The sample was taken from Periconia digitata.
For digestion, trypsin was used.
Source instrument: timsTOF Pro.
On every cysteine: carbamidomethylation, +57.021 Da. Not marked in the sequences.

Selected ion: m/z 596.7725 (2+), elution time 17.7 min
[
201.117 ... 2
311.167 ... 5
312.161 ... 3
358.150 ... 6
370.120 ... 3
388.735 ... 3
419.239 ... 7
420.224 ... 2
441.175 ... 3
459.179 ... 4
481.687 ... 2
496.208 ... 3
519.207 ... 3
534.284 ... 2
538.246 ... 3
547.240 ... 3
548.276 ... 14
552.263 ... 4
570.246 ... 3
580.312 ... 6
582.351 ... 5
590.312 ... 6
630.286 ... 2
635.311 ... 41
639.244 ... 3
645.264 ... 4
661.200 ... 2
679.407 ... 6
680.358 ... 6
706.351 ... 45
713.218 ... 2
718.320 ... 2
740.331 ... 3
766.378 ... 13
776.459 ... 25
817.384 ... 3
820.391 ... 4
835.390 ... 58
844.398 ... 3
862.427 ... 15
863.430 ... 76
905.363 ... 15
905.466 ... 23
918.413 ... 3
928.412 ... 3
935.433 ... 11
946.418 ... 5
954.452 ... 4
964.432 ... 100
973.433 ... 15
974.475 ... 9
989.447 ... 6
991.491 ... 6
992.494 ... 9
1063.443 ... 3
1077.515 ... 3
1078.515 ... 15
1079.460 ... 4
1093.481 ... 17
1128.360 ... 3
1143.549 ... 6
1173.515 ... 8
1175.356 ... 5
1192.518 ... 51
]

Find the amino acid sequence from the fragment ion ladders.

The uncharged mass of the precursor at m/z 596.7725 (2+) is 1191.530 Da.

y ladder from the C-terminus, baseline water + proton = 19.018:
y 419.239: +400.221 = an unread stretch
y 548.276: +129.037 = E
y 635.311: +87.035 = S
y 706.351: +71.040 = A
y 835.390: +129.039 = E
y 964.432: +129.042 = E
y 1093.481: +129.049 = E
The gap from the last y ion to the whole peptide (MH+) is 99.06, which corresponds to V

Start at 1.007 (a proton) and follow the b series from the N-terminus:
b 645.264: +644.257 = an unread stretch
b 905.363: +260.099 = a gap that may be E + M, or P + Y (this step gives no order)
Interval from the last b ion to the full peptide (MH+ less H2O): 269.16 = an unread stretch

Across the two ladders, b 905.363 to the complement of y 419.239: 131.06 = M

What the steps support is VEEEASEM{269.16}; they leave the rest open.

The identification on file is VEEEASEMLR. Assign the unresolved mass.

Gap 269.16 -> LR (269.185)
The whole peptide comes to 1191.544 Da, against 1191.530 measured.

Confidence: 0.99
Peak identities:
| m/z | ion |
|---|---|
| 419.239 | y3 |
| 547.240 | y9^2+ |
| 548.276 | y4 |
| 635.311 | y5 |
| 645.264 | b6 |
| 706.351 | y6 |
| 817.384 | y7-18 |
| 835.390 | y7 |
| 905.363 | b8 |
| 946.418 | y8-18 |
| 964.432 | y8 |
| 1093.481 | y9 |